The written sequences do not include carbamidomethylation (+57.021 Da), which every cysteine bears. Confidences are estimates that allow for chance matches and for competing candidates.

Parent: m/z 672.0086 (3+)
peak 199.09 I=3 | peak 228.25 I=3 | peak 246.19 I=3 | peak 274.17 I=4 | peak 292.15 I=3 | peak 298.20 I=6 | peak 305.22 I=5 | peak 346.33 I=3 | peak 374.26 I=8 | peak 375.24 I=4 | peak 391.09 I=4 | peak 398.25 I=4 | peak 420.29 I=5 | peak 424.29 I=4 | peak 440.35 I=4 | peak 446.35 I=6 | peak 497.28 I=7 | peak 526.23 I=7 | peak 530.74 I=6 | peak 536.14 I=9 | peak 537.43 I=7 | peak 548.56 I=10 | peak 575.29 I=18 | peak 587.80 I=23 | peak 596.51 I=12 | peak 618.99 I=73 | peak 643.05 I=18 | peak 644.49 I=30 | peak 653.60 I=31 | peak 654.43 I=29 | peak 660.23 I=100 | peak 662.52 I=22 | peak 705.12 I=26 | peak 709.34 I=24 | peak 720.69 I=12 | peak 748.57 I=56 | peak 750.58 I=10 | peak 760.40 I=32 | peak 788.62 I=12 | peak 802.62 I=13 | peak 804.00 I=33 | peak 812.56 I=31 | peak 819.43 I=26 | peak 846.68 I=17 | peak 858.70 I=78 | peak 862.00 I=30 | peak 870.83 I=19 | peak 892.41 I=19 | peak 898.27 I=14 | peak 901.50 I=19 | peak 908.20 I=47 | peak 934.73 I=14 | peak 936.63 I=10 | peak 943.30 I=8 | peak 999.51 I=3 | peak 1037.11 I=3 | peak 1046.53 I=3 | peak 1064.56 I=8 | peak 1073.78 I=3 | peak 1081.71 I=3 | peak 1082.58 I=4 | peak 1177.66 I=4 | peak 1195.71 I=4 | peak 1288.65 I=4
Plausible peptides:
  QYVQSGDYHNILVVGADK[Label:13C(6)15N(2)] - 99%
PTMs: a heavy SILAC label on K18
Formula: C83[13C]6H136N22[15N]2O29
Theoretical neutral mass: 2013.0047 Da
Intensity explained: 45%
Cleavages seen: 11 of 17
Protein match: Beta-ketoacyl-[acyl-carrier-protein] synthase III (fabH, A6QFJ3)
Location: 124-141
Observed mass: 2013.004 Da
Order taken from the database: G6-D7, N10-I11, L12-V13, G15-K18
Identified fragments: 398.25: y4, 497.28: y5, 709.34: y7, 936.63: y9, 1073.78: y10, 537.43: y10 2+, 618.99: y11 2+, 705.12: y13 2+, 748.57: y14 2+, 812.56: y15 2+, 862.00: y16 2+, 575.29: y16 3+, 943.30: y17 2+, 292.15: b2, 391.09: b3, 653.60: b11 2+, 934.73: y17-H2O 2+, 274.17: b2-H2O, 374.26: b3-NH3, 760.40: b7-H2O, 530.74: b9-H2O 2+, 587.80: b10-H2O 2+, 1288.65: b11-NH3, 644.49: b11-H2O 2+, 750.58: b13-H2O 2+, 596.51: y6 or b10 2+

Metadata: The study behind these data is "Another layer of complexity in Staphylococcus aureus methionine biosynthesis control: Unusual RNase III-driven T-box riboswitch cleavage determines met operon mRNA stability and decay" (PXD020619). Organism: Staphylococcus aureus subsp. aureus str. Newman. The sample: strain: Newman; material: cells; medium: chemically defined medium without methionine; treatment: methionine addition after methionine deprivation; dose: 10 mM methionine. Proteins were subjected to digestion with trypsin. Fragments were measured at unit resolution, so match them within 0.5 m/z.